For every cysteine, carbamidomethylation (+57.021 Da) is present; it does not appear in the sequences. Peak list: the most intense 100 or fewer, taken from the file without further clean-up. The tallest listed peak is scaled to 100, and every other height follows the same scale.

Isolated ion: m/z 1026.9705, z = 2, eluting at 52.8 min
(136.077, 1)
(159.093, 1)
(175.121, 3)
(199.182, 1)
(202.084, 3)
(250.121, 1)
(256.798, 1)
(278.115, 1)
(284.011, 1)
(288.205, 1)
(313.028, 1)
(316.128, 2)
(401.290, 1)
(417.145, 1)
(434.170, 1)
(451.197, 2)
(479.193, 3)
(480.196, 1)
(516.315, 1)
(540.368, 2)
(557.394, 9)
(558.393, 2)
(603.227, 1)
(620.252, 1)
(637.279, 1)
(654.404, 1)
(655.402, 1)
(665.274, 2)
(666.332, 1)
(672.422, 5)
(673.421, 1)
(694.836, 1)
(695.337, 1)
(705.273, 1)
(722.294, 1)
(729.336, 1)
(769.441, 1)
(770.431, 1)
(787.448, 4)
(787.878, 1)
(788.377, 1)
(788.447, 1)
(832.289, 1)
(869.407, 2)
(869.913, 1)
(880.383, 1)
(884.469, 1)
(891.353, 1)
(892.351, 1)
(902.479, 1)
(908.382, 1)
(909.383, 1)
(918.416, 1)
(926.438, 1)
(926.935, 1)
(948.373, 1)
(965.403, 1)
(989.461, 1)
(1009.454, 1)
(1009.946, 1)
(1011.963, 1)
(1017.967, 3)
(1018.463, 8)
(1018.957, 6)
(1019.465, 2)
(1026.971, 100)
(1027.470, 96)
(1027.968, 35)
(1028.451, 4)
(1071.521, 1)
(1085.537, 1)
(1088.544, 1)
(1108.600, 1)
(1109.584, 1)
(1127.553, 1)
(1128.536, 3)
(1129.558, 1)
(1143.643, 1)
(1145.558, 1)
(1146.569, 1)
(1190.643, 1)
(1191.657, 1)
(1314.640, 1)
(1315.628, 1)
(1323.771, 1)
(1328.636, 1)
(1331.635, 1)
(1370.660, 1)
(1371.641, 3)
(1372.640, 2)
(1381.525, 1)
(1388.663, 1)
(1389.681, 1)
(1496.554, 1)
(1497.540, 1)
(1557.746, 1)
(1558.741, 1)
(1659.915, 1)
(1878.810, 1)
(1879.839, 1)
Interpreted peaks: 175.121 -> y1 | 288.205 -> y2 | 557.394 -> y4 | 672.422 -> y5 | 787.448 -> y6 | 902.479 -> y7 | 1088.544 -> y9 | 1145.558 -> y10 | 1331.635 -> y11 | 666.332 -> y11++ | 1388.663 -> y12 | 694.836 -> y12++ | 787.878 -> y13++ | 869.407 -> y14++ | 926.438 -> y15++ | 202.084 -> b2 | 316.128 -> b3 | 479.193 -> b4 | 665.274 -> b5 | 722.294 -> b6 | 908.382 -> b7 | 965.403 -> b8 | 1381.525 -> b12 | 1496.554 -> b13 | 1878.810 -> b16 | 540.368 -> y4-NH3 | 654.404 -> y5-H2O | 655.402 -> y5-NH3 | 769.441 -> y6-H2O | 770.431 -> y6-NH3 | 884.469 -> y7-H2O | 1071.521 -> y9-NH3 | 1127.553 -> y10-H2O | 1128.536 -> y10-NH3 | 1314.640 -> y11-NH3 | 1370.660 -> y12-H2O | 1371.641 -> y12-NH3 | 1557.746 -> y13-NH3 | 705.273 -> b6-NH3 | 891.353 -> b7-NH3 | 948.373 -> b8-NH3 | 451.197 -> a4 | 637.279 -> a5 | 880.383 -> a7 | 1017.967 -> p-H2O++ | 1018.463 -> p-NH3++ | 1026.971 -> p++ | 250.121 -> int NY-CO | 278.115 -> int NY | 136.077 -> imm Y | 159.093 -> imm W | 480.196 -> b4 iso1 | 558.393 -> y4 iso1 | 673.421 -> y5 iso1 | 695.337 -> y12++ iso1 | 788.377 -> y13++ iso1 | 788.447 -> y6 iso1 | 869.913 -> y14++ iso1 | 892.351 -> b7-NH3 iso1 | 909.383 -> b7 iso1 | 926.935 -> y15++ iso1 | 1018.957 -> p-NH3++ iso1 | 1019.465 -> p-NH3++ iso2 | 1027.470 -> p++ iso1 | 1027.968 -> p++ iso2 | 1146.569 -> y10 iso1 | 1372.640 -> y12-NH3 iso1 | 1558.741 -> y13-NH3 iso1
ID: SNNYWGWGGEDDDLRLR (confident)
PTMs: none | Elemental formula: C89H125N27O30 | Precursor error: +8.7 ppm | Measured neutral mass: 2051.926 Da | Order not fixed by the main ion series: S1-N2, G9-E10, L14-R15

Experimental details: Material from Homo sapiens was analysed. Fragmentation type: HCD.